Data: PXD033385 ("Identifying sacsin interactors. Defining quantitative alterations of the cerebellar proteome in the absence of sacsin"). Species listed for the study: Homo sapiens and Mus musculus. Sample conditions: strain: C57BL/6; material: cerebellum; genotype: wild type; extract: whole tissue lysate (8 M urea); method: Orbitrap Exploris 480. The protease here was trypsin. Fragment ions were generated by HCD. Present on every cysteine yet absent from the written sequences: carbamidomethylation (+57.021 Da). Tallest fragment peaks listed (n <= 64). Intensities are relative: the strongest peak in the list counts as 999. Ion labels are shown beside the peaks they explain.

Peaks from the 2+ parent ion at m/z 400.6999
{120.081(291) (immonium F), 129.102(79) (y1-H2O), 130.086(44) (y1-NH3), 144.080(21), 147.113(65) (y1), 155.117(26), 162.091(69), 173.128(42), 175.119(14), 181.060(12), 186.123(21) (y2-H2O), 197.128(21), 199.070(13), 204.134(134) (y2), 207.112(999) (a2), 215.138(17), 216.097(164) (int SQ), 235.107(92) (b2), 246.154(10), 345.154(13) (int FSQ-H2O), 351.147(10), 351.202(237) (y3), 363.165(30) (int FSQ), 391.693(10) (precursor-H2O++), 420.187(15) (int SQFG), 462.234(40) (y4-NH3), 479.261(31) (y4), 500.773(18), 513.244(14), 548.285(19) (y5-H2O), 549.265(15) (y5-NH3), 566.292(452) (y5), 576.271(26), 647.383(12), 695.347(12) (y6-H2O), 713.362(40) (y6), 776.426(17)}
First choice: SFSQFGK
Match confidence: 99%
Molecular formula: C37H53N9O11 | Theoretical neutral mass: 799.3865 Da | Mass error: -1.5 ppm | Backbone bonds with an ion: 6 of 6 | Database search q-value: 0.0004 | Organism: Mus musculus | Measured neutral mass: 799.385 Da | Residues whose order the peaks leave open: none